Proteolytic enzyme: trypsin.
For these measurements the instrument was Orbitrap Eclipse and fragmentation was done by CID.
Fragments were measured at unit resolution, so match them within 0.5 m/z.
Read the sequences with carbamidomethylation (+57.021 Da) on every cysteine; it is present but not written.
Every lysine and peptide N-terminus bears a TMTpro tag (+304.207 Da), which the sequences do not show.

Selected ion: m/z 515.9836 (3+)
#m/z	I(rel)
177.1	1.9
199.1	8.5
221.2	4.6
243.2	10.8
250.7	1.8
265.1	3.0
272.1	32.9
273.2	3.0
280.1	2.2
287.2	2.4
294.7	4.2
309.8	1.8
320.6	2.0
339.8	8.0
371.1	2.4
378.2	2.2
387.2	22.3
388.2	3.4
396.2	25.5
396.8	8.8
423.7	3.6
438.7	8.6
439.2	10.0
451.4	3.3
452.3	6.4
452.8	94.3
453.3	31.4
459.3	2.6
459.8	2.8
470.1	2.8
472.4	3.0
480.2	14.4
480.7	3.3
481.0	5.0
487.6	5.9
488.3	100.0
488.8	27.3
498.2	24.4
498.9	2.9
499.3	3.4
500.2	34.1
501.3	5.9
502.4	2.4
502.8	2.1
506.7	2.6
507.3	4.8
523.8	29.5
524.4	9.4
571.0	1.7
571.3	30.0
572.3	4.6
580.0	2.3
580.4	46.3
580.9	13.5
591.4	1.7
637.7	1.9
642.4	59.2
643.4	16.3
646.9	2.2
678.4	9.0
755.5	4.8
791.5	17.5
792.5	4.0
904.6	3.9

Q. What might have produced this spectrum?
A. LLM[Oxidation]LIAALDPR (firm)

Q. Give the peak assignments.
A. 272.1 is y2 | 378.2 is y7++ | 387.2 is y3 | 388.2 is y3 isotope | 396.2 is b4++ | 452.8 is b5++ | 488.3 is b6++ | 500.2 is y4 | 501.3 is y4 isotope | 523.8 is b7++ | 571.3 is y5 | 572.3 is y5 isotope | 580.4 is b8++ | 642.4 is y6 | 643.4 is y6 isotope | 678.4 is b3 | 755.5 is y7 | 791.5 is b4 | 792.5 is b4 isotope | 904.6 is b5

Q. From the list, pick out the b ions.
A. b3, b4, b5, b6, b7 and b8.

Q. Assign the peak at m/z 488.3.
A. m/z: 488.3 | Ion: b6++ | Description: the first 6 residues (LLMLIA), charge 2+

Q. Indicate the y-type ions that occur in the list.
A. y2, y3, y4, y5, y6 and y7.